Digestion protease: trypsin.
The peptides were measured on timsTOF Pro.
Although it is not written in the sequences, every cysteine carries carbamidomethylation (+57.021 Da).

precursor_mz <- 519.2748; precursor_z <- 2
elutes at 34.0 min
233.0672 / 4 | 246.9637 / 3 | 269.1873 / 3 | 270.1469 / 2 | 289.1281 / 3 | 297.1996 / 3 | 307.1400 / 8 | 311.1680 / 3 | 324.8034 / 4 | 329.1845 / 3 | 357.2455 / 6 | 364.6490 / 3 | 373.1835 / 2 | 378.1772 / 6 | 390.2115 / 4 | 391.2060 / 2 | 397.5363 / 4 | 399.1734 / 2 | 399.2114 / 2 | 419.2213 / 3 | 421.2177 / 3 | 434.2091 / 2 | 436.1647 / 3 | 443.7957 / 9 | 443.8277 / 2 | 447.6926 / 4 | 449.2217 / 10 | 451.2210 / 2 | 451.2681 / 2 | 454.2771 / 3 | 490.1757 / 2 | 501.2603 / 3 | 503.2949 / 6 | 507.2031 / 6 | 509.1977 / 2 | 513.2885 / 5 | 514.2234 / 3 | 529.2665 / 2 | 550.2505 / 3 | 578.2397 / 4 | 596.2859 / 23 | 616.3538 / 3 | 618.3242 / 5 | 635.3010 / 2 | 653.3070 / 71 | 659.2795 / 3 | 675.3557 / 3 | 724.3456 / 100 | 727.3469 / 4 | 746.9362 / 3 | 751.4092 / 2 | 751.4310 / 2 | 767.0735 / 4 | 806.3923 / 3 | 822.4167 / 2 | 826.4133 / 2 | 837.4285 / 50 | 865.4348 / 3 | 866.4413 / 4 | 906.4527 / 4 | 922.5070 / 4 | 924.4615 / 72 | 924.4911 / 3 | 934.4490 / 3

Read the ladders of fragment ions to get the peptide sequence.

The precursor at m/z 519.2748 with charge 2+ has a neutral mass of 1036.535 Da.

Reading from the C-terminal end, the y series starts at water plus a proton (19.018):
y2 307.1400: +288.1222 = a gap that fits C(+57.02) + K (order open)
y3 378.1772: +71.0372 = A
y4 449.2217: +71.0445 = A
y5 596.2859: +147.0642 = F
y6 653.3070: +57.0211 = G
y7 724.3456: +71.0386 = A
y8 837.4285: +113.0829 = L/I
y9 924.4615: +87.0330 = S
Spacing between the final y ion and MH+: 113.08 = L/I

So far the sequence reads LSLAGFAA(288.1222 Da), with masses in place of the unread parts. Each L may be isoleucine.

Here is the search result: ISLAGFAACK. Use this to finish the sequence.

The gap of 288.1222 is C[Carbamidomethyl]K, calculated 288.126.
Whole peptide: calculated 1036.538 Da, measured 1036.535.

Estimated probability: 99%
Fragment ions:
- y(2), 307.1400
- y(3), 378.1772
- y(4), 449.2217
- y(5), 596.2859
- y(6), 653.3070
- y(7), 724.3456
- y(8), 837.4285
- y(8)^2+, 419.2213
- y(9), 924.4615
- y(9)-H2O, 906.4527
- int(SLAG), 329.1845